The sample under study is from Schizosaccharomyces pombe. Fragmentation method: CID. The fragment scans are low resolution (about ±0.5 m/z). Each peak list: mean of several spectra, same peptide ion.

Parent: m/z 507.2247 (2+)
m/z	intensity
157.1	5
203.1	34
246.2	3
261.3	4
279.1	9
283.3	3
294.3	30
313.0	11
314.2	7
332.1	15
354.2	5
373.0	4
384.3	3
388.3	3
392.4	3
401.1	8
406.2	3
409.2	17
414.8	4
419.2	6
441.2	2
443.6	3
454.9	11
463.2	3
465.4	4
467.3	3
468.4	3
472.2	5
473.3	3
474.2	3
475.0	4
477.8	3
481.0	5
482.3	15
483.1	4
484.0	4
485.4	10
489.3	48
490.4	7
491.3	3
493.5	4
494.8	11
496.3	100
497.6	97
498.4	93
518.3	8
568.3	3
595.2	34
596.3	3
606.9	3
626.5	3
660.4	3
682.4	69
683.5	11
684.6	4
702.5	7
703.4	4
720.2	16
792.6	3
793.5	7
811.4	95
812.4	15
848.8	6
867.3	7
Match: SDESVSDFK
Match probability: 99%
Elemental formula: C42H64N10O19; Calculated monoisotopic mass: 1012.4349 Da; Intensity explained: 52%; Backbone bonds with an ion: 7 of 8; Protein: DNA-directed RNA polymerase I subunit rpa1 (rpa1, P15398); Location: 1438-1446; Residues whose order the peaks leave open: S1-D2
Matched peaks:
157.1	5	n/a
203.1	34	b2
246.2	3	n/a
261.3	4	n/a
279.1	9	n/a
283.3	3	n/a
294.3	30	y2
313.0	11	n/a
314.2	7	n/a
332.1	15	b3
354.2	5	n/a
373.0	4	n/a
384.3	3	n/a
388.3	3	n/a
392.4	3	n/a
401.1	8	b4-H2O
406.2	3	y7^2
409.2	17	y3
414.8	4	n/a
419.2	6	b4
441.2	2	n/a
443.6	3	n/a
454.9	11	y8-H2O^2
463.2	3	n/a
465.4	4	n/a
467.3	3	n/a
468.4	3	n/a
472.2	5	n/a
473.3	3	n/a
474.2	3	n/a
475.0	4	n/a
477.8	3	n/a
481.0	5	n/a
482.3	15	n/a
483.1	4	n/a
484.0	4	n/a
485.4	10	n/a
489.3	48	n/a
490.4	7	n/a
491.3	3	n/a
493.5	4	n/a
494.8	11	n/a
496.3	100	y4
497.6	97	n/a
498.4	93	n/a
518.3	8	b5
568.3	3	n/a
595.2	34	y5
596.3	3	y5 M+1
606.9	3	n/a
626.5	3	n/a
660.4	3	n/a
682.4	69	y6
683.5	11	y6 M+1
684.6	4	n/a
702.5	7	n/a
703.4	4	n/a
720.2	16	b7
792.6	3	n/a
793.5	7	n/a
811.4	95	y7
812.4	15	y7 M+1
848.8	6	n/a
867.3	7	b8